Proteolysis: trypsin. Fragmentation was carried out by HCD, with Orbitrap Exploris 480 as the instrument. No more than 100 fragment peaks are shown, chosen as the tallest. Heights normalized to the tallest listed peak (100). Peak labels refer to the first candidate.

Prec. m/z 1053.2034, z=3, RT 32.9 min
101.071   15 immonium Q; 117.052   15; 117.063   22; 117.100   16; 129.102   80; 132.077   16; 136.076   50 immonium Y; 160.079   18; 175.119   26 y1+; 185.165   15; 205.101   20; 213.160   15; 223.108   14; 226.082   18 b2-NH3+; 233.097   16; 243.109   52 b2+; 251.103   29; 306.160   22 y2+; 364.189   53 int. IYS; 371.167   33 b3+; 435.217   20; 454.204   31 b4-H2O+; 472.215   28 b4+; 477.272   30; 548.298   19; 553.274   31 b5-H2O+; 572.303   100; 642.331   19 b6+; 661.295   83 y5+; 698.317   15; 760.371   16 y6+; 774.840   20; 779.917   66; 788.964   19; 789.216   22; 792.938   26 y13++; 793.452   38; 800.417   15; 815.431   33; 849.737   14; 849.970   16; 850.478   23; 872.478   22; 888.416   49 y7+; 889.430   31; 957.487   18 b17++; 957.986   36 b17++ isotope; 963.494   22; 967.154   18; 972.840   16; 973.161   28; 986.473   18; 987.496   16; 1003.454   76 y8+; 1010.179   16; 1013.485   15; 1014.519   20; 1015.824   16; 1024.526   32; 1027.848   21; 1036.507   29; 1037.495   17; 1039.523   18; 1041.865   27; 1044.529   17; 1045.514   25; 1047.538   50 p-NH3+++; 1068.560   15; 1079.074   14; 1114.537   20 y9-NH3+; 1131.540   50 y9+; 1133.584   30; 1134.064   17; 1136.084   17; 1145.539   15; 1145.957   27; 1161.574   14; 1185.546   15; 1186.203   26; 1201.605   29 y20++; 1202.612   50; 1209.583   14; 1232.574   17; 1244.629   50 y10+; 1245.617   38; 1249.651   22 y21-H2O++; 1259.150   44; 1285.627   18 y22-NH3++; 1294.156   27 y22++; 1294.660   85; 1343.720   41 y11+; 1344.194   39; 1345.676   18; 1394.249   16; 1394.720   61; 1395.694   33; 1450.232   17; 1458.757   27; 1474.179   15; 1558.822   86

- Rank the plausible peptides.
  NQQTVANHMAIYSDLKVLKDQVPEEMR, 0.99

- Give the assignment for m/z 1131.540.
  The peak at m/z 1131.540 is assigned to y9+, which represents the last 9 residues (KDQVPEEMR), charge 1+.

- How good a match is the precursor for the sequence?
  theoretical_mz=1053.1971; error=+5.9 ppm.